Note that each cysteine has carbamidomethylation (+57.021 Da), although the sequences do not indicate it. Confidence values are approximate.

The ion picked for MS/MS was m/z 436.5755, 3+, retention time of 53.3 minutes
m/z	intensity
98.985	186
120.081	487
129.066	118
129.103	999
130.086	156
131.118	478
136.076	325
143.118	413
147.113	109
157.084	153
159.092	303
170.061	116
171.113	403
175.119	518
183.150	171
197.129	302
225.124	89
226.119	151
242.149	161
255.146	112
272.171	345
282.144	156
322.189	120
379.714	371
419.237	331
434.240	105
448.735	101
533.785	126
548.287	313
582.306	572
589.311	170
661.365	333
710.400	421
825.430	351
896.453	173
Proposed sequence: LQGLADKYFPR
Match confidence: 99%
Molecular formula: C61H94N16O16 | Calculated mass: 1306.7034 Da | Error: +1.0 ppm | Share of listed intensity explained: 54% | Backbone bonds with an ion: 8 of 10 | Source protein: VWFD domain-containing protein (DPMN_105036, A0A9D4H8U5) | Observed mass: 1306.705 Da
Assignments: 120.081 -> immonium F; 136.076 -> immonium Y; 143.118 -> GL-CO internal; 171.113 -> GL internal; 175.119 -> y(1); 225.124 -> b(2)-NH3; 242.149 -> b(2); 255.146 -> y(2)-NH3; 272.171 -> y(2); 282.144 -> b(3)-NH3; 419.237 -> y(3); 448.735 -> y(7)^2; 533.785 -> y(9)^2; 582.306 -> y(4); 589.311 -> y(10)-NH3^2; 710.400 -> y(5); 825.430 -> y(6); 896.453 -> y(7)

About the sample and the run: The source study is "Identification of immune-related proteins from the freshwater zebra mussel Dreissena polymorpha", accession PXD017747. The sample comes from Dreissena polymorpha. Digest: trypsin. Spectrometer: Q Exactive HF.